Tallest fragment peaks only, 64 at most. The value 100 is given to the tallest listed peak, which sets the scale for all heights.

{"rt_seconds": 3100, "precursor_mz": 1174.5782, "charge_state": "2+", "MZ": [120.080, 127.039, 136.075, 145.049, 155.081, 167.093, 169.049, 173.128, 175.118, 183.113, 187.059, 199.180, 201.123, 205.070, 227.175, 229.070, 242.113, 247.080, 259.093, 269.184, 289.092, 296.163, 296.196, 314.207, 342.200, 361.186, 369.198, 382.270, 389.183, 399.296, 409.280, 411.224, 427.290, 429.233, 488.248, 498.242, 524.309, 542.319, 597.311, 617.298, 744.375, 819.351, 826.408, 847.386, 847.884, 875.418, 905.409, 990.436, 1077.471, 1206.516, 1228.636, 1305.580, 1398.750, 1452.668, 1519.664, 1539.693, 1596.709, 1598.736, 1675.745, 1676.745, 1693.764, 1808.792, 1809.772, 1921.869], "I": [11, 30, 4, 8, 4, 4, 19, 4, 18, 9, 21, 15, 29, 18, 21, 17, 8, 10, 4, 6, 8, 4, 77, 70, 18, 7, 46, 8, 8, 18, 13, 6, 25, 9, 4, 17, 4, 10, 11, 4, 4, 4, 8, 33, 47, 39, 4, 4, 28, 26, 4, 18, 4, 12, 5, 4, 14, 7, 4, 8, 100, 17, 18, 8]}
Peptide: ISLLLDPGSFVESDMFVEH[Carbamidomethyl]R
Probability: 0.90
Formula: C105H162N26O33S | Share of listed intensity explained: 76% | Taxon: Homo sapiens | Neutral mass: 2347.142 Da
Assignments:
175.118	y1
369.198	y2
498.242	y3
597.311	y4
744.375	y5
875.418	y6
990.436	y7
1077.471	y8
1206.516	y9
1305.580	y10
1452.668	y11
1539.693	y12
1596.709	y13
1693.764	y14
847.386	y14^2
1808.792	y15
1921.869	y16
201.123	b2
314.207	b3
427.290	b4
1675.745	y14-H2O
1676.745	y14-NH3
183.113	b2-H2O
296.196	b3-H2O
409.280	b4-H2O
173.128	a2
399.296	a4
155.081	int(PG)
199.180	int(LL-CO)
227.175	int(LL)
242.113	int(PGS)
342.200	int(LLD)
389.183	int(PGSF)
488.248	int(PGSFV)
120.080	Imm-F
847.884	y14^2 isotope

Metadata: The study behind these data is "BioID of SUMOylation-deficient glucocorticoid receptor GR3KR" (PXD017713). Organism of origin: Homo sapiens. Recorded for this sample: strain: Flp-In 293 T-REx; material: cells; genotype: BirA*-GR3KR SUMOylation-deficient glucocorticoid receptor (K277,293,703R), tetracycline-inducible; treatment: dexamethasone; time: 6 h; extract: Strep-Tactin biotin pull-down. The peptides come from proteins digested with trypsin. MS/MS on LTQ Orbitrap Elite, fragmentation by HCD.